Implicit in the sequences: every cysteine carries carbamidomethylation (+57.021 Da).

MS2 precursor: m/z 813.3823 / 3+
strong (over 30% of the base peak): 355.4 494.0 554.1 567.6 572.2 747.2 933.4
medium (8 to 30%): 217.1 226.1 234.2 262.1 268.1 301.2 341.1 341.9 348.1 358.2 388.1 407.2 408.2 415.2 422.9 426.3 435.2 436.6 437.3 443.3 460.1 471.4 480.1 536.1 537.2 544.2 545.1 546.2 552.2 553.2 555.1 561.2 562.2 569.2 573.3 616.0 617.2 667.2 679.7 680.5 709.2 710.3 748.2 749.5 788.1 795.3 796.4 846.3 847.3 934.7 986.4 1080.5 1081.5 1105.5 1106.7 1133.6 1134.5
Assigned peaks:
460.1 y4
561.2 y5
747.2 y7
933.4 y9
1080.5 y10
435.2 b3
572.2 b4
709.2 b5
355.4 b5^2
436.6 b6^2
986.4 b7
494.0 b7^2
567.6 b8^2
616.0 b9^2
407.2 a3
1105.5 a8
544.2 y5-NH3 or a4
846.3 y8 or b13^2
573.3 b4+i
710.3 b5+i
748.2 y7+i
1081.5 y10+i
Best hit: RFMHHYNFPQFSVGETGPMR [99%]
Modified residues: none | Mass error: +1.7 ppm | Explained intensity: 49% | Backbone bonds with an ion: 12 of 19 | From protein: Polyribonucleotide nucleotidyltransferase (pnp, P50849) | Location: 376-395 | Protein's organism: Bacillus subtilis | Observed mass: 2437.125 Da | Residues the ladder does not order: R1-M3, S12-V13, G14-E15, G17-R20

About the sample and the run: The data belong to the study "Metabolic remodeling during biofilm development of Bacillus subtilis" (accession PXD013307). This sample is of Bacillus subtilis subsp. subtilis NCIB 3610 = ATCC 6051 = DSM 10 origin. The sample: strain: NCIB 3610; material: pellicle biofilm cells; time: 28 h. The proteins underwent trypsin digestion. The spectra were recorded with HCD fragmentation. The fragment scans are low resolution (about ±0.5 m/z).